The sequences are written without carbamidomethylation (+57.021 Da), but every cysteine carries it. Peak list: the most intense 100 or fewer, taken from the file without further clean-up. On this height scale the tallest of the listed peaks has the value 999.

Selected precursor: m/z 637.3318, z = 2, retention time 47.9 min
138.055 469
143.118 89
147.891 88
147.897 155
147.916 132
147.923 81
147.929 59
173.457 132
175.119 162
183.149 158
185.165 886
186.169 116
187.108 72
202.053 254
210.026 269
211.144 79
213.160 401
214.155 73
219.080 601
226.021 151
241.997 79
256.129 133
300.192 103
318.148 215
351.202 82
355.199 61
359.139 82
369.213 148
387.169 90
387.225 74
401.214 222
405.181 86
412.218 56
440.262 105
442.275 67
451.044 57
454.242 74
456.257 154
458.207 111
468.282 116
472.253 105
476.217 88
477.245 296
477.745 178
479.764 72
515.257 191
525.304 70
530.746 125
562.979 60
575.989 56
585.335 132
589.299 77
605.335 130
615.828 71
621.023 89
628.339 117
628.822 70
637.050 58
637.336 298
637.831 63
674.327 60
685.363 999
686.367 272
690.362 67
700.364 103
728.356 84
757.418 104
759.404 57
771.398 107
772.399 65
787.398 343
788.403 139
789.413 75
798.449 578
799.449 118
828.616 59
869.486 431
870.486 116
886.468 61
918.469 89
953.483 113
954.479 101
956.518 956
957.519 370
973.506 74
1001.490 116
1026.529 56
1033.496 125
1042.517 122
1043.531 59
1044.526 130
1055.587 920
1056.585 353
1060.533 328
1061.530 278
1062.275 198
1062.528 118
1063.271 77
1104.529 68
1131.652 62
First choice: AM(ox)VSALGINPER [0.99]
Molecular formula: C53H92N16O18S; Monoisotopic mass: 1272.6496 Da; Precursor error: -0.5 ppm; Share of listed intensity explained: 46%; Backbone bonds with an ion: 9 of 11; From protein: Arginine--tRNA ligase (argS, Q3ZYF0); Observed mass: 1272.649 Da
Matched peaks:
- y1, 175.119
- b2, 219.080
- b3, 318.148
- b4-H2O, 387.169
- y3, 401.214
- b4, 405.181
- b5-CH4SO, 412.218
- b5-H2O, 458.207
- b5, 476.217
- y4, 515.257
- b6-CH4SO, 525.304
- b6, 589.299
- parent-CH4SO++, 605.335
- y5, 628.339
- parent-NH3++, 628.822
- parent++, 637.336
- parent++ isotope, 637.831
- y6, 685.363
- y6 isotope, 686.367
- b8, 759.404
- y7, 798.449
- y7 isotope, 799.449
- y8, 869.486
- y8 isotope, 870.486
- b10-NH3, 953.483
- b10-NH3 isotope, 954.479
- y9, 956.518
- y9 isotope, 957.519
- y10, 1055.587
- y10 isotope, 1056.585

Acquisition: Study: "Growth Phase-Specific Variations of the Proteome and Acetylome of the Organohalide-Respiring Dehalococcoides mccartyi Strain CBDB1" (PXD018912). The sample was prepared from Dehalococcoides mccartyi CBDB1. Recorded for this sample: strain: CBDB1; material: cells; medium: carbonate-buffered synthetic medium with acetate, hydrogen and 1,2,3-trichlorobenzene. Digestion was done with trypsin.